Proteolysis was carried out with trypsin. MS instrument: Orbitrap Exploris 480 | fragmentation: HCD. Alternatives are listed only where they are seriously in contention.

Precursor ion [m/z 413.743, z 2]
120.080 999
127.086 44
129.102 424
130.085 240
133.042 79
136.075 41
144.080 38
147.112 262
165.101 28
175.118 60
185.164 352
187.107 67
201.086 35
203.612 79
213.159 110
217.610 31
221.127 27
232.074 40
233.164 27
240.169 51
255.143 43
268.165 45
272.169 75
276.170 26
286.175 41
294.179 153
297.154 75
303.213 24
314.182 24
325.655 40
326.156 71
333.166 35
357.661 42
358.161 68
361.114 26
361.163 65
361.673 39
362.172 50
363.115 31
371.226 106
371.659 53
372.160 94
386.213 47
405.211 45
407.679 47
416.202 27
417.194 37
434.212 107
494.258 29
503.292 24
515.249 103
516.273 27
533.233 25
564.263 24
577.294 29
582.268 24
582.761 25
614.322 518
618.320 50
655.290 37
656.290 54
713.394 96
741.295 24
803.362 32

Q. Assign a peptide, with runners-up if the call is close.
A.
* LVVENPR | confident

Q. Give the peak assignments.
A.
y1+: 175.118
a2+: 185.164
b2+: 213.159
y2-NH3+: 255.143
y2+: 272.169
y3+: 386.213
y4+: 515.249
y5+: 614.322
y6+: 713.394

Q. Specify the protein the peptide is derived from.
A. tRNA (32-2'-O)-methyltransferase regulator THADA (CELE_Y92H12A.5, W6RTG0), residues 340 to 346.

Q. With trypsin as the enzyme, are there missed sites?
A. The peptide contains none.